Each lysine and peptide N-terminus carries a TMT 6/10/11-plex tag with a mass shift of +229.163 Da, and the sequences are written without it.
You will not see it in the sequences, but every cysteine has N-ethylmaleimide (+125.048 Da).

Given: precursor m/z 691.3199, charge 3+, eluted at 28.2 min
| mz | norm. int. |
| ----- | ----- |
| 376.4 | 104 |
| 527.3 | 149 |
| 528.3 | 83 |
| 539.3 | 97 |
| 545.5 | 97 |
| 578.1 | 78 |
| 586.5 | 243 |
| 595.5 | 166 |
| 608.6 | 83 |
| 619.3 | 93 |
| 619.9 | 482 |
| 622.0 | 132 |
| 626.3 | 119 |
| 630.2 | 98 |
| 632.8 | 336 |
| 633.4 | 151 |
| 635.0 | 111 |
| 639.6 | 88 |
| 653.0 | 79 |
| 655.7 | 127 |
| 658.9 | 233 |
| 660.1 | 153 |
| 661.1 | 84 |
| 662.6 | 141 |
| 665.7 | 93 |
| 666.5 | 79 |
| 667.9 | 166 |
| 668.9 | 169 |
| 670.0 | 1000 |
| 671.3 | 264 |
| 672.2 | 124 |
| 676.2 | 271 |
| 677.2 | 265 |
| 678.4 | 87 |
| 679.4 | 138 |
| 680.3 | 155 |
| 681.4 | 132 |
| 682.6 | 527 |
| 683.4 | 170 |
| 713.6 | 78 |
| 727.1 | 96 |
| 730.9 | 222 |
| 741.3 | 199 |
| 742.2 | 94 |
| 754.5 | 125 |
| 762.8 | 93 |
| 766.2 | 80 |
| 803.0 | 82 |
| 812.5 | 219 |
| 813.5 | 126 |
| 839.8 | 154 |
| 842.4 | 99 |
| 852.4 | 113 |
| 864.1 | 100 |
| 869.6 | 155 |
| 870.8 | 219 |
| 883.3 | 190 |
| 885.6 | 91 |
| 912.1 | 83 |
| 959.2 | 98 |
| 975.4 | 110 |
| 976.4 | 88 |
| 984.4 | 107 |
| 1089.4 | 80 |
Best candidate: DSCSCLTAADVHSAGR
Chance of being right: 90%
Not ruled out: -
Modified residues: only the fixed ones; Monoisotopic mass: 2070.9302 Da; Error: +3.7 ppm; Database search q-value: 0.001; Protein match: Tyrosine-protein kinase receptor UFO (Axl, Q00993); Protein positions: 844-859; Species: Mus musculus; Measured neutral mass: 2070.938 Da
Annotation:
741.3: y7
883.3: y9
527.3: y5
626.3: y6
975.4: b5
984.4: y10
742.2: y7 13C
885.6: b13^2+

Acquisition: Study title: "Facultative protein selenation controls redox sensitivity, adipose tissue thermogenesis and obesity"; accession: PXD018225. The specimen is from Mus musculus. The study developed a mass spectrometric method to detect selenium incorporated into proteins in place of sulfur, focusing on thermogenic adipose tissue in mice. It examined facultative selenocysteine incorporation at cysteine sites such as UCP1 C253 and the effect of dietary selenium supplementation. The digestion used trypsin. For these measurements the instrument was LTQ Orbitrap Velos and fragmentation was done by CID. Fragment m/z values are accurate only to about 0.5.